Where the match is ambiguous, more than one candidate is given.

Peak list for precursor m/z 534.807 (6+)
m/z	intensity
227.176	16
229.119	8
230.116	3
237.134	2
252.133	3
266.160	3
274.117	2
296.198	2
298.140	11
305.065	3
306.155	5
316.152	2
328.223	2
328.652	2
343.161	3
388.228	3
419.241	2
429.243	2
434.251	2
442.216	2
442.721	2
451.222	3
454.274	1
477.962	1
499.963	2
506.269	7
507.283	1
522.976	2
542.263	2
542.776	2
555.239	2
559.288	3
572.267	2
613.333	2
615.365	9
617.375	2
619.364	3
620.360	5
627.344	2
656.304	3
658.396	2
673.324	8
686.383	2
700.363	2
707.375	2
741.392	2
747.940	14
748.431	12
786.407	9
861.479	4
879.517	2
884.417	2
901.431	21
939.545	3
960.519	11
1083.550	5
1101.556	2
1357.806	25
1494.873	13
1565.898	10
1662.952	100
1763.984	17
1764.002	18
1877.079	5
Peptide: NSKTQNIDLSLLLTPAHKLRPGVATFNVR
Confidence: high
Close rivals: nothing close
Modifications: none
Elemental formula: C142H239N43O41
Share of listed intensity explained: 78%
Bonds covered: 15 of 28
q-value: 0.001
Neutral mass: 3202.798 Da
Residues the ladder does not order: N1-Q5, L9-S10, L19-R20, P21-V23, A24-F26, N27-R29
Peak labels: int(LL) = 227.176 | int(ID) = 229.119 | int(TQ) = 230.116 | int(HK) = 266.160 | int(DLS-H2O) = 298.140 | int(PAH) = 306.155 | int(DLS) = 316.152 | int(LLT) = 328.223 | b6-NH3++ = 328.652 | int(NID) = 343.161 | y3 = 388.228 | int(PAHK) = 434.251 | b8-H2O++ = 442.216 | b8++ = 451.222 | b5-NH3 = 542.263 | b10-NH3++ = 542.776 | b5 = 559.288 | y11++ = 615.365 | b6-NH3 = 656.304 | b6 = 673.324 | y6 = 707.375 | y13++ = 747.940 | b7 = 786.407 | b8-NH3 = 884.417 | b8 = 901.431 | b26+++ = 939.545 | y9 = 960.519 | b10-H2O = 1083.550 | b10 = 1101.556 | y12 = 1357.806 | y13 = 1494.873 | y14 = 1565.898 | y15 = 1662.952 | y16 = 1764.002 | y17 = 1877.079

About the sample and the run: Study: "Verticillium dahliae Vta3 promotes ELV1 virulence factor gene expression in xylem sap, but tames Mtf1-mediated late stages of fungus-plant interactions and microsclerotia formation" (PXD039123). Sample from Verticillium dahliae JR2. Sample conditions: strain: JR2; material: mycelium; medium: potato dextrose medium; time: 5 days growth; extract: GFP-Trap pull-down eluate. Enzymatic digestion was performed using trypsin. These spectra were measured on Q Exactive HF. The software merged each recognised isotope cluster into one peak at charge 1.